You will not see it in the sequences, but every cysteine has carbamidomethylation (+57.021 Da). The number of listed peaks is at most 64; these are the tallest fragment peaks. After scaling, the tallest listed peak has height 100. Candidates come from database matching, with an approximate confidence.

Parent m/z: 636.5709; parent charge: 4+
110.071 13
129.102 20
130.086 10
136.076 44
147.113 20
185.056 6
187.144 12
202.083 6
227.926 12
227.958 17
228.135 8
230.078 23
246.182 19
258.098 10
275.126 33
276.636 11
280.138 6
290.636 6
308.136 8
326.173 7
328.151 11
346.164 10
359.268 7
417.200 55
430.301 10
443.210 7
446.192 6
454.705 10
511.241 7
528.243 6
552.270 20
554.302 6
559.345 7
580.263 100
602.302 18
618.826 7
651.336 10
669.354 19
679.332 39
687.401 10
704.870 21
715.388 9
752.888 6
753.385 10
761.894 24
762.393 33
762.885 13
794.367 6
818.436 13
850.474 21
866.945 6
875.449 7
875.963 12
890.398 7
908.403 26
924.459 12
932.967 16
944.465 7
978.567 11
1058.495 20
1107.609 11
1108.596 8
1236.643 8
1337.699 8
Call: HHAAYVN(+0.98)NLNATEEKYQEALVK (moderate); else HHAAYVNN(+0.98)LNATEEKYQEALVK (very low)
The site of the modification is ambiguous.
Source protein: Superoxide dismutase (Sod2, G5BC70) | Organism: Heterocephalus glaber | Neutral mass: 2542.254 Da
Peaks accounted for, assuming the first:
mz,ion
147.113,y1
246.182,y2
359.268,y3
430.301,y4
559.345,y5
687.401,y6
850.474,y7
978.567,y8
1107.609,y9
554.302,y9²⁺
1236.643,y10
618.826,y10²⁺
1337.699,y11
669.354,y11²⁺
704.870,y12²⁺
761.894,y13²⁺
818.436,y14²⁺
875.449,y15²⁺
932.967,y16²⁺
602.302,y21⁴⁺
275.126,b2
346.164,b3
417.200,b4
580.263,b5
290.636,b5²⁺
679.332,b6
794.367,b7
908.403,b8
454.705,b8²⁺
511.241,b9²⁺
129.102,y1-H2O
130.086,y1-NH3
752.888,y13-H2O²⁺
753.385,y13-NH3²⁺
866.945,y15-NH3²⁺
924.459,y16-NH3²⁺
328.151,b3-H2O
890.398,b8-H2O
446.192,b8-NH3²⁺
552.270,a5
651.336,a6
202.083,int. N(+0.98)N-CO
228.135,int. NL
230.078,int. N(+0.98)N
280.138,int. HAA
110.071,imm. H
136.076,imm. Y
762.393,y13²⁺ 13C

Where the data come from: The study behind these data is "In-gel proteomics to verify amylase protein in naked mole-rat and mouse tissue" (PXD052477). Species listed for the study: Mus musculus and Heterocephalus glaber. Recorded for this sample: extract: in-gel tryptic digest. The peptides result from digestion with trypsin. How were the spectra acquired? On Orbitrap Exploris 480, using HCD.